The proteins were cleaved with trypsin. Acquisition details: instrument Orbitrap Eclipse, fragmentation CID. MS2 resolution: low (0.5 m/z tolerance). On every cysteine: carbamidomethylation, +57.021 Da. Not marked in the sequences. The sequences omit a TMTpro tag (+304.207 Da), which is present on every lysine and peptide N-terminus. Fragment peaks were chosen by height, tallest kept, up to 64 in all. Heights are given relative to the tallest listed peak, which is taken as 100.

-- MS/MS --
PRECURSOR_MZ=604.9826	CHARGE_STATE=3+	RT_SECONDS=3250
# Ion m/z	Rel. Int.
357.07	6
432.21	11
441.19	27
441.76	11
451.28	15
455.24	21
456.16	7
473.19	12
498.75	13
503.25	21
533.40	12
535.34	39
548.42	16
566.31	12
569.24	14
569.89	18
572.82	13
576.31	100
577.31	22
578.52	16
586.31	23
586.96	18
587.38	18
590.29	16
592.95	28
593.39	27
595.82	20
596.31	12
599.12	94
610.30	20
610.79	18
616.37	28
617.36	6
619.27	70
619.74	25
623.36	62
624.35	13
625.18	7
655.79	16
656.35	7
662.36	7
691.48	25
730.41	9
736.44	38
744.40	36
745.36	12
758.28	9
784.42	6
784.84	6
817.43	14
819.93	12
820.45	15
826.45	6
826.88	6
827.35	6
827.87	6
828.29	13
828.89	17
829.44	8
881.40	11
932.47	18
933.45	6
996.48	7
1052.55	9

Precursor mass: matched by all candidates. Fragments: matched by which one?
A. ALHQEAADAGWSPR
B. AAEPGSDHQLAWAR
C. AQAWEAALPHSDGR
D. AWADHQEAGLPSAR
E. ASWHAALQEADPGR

AAEPGSDHQLAWAR, option B. Totals of matched b and y ions: 3 for A, 19 for B, 4 for C, 4 for D and 1 for E.

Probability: 99%
Peak assignments: 432.21 y3; 441.19 y7^2; 498.75 y8^2; 503.25 y4; 535.34 b8^2; 548.42 a3; 576.31 b3; 577.31 b3 isotope; 590.29 b9-H2O^2; 616.37 y5; 617.36 y5 isotope; 619.27 y11^2; 655.79 b10^2; 691.48 b11^2; 730.41 b5; 744.40 y6; 745.36 y6 isotope; 784.42 b12^2; 817.43 b6; 819.93 b13^2; 881.40 y7; 932.47 b7; 933.45 b7 isotope; 996.48 y8